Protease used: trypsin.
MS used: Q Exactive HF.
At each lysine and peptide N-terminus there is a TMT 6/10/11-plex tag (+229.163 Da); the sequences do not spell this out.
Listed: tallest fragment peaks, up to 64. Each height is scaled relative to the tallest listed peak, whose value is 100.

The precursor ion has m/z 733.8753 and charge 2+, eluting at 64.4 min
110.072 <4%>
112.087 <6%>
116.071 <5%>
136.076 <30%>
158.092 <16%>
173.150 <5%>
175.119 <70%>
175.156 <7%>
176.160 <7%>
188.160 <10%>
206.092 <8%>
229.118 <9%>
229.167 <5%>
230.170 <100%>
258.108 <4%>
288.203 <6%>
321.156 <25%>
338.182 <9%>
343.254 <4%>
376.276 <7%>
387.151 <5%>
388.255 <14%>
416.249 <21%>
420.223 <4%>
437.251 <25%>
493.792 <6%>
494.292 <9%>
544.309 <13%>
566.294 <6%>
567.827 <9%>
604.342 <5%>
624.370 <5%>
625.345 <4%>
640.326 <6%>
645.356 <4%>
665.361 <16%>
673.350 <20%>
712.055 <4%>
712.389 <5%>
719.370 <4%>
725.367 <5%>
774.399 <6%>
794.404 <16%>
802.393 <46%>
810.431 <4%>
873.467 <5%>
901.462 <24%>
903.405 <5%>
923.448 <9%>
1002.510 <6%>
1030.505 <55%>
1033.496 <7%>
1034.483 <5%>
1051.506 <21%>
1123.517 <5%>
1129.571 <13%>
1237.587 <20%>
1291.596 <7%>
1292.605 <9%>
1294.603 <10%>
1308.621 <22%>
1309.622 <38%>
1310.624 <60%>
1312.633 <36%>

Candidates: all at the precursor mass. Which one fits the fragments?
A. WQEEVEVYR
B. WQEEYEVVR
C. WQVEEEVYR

The answer is WQEEVEVYR, option A.

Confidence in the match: very strong, 99%
Peaks accounted for: 175.119 [y1]; 338.182 [y2]; 437.251 [y3]; 566.294 [y4]; 665.361 [y5]; 794.404 [y6]; 923.448 [y7]; 1051.506 [y8]; 416.249 [b1]; 544.309 [b2]; 673.350 [b3]; 802.393 [b4]; 901.462 [b5]; 1030.505 [b6]; 1129.571 [b7]; 158.092 [y1-NH3]; 321.156 [y2-NH3]; 420.223 [y3-NH3]; 1033.496 [y8-H2O]; 1034.483 [y8-NH3]; 388.255 [a1]; 645.356 [a3]; 774.399 [a4]; 873.467 [a5]; 1002.510 [a6]; 725.367 [prec-NH3^2]; 229.118 [internal EV]; 258.108 [internal QE]; 387.151 [internal QEE]; 112.087 [immonium R-NH3]; 136.076 [immonium Y]; 230.170 [intact tag]